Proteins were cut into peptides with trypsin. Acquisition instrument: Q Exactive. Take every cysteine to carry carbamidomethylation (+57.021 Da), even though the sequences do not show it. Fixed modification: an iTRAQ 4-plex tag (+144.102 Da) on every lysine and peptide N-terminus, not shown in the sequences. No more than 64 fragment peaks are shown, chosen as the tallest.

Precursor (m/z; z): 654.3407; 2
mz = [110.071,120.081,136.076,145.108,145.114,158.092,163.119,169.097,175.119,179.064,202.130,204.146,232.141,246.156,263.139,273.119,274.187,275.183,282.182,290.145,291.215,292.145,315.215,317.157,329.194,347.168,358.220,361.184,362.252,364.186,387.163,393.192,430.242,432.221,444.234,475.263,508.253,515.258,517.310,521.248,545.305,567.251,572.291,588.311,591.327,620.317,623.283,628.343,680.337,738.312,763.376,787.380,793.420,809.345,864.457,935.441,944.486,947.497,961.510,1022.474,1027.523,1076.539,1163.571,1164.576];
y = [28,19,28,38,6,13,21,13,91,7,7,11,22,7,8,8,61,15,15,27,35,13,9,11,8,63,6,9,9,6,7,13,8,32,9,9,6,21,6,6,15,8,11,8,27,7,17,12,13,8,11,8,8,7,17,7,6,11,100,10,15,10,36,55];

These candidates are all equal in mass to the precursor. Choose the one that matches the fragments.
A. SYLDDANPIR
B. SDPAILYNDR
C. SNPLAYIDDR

It's B: SDPAILYNDR. Looking at matched b and y ions, we get 3 for A, 12 for B and 4 for C.

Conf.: confident, 99%
Labelled peaks:
- 175.119: y1 +R
- 290.145: y2 +D
- 567.251: y4 +YN
- 680.337: y5 +L
- 793.420: y6 +I
- 864.457: y7 +A
- 961.510: y8 +P
- 1076.539: y9 +D
- 232.141: b1 +S
- 347.168: b2 +D
- 515.258: b4 +PA
- 628.343: b5 +I
- 158.092: y1-NH3
- 273.119: y2-NH3
- 387.163: y3-NH3
- 944.486: y8-NH3
- 204.146: a1
- 169.097: internal PA
- 282.182: internal PAI
- 136.076: imm Y
- 145.108: tag ion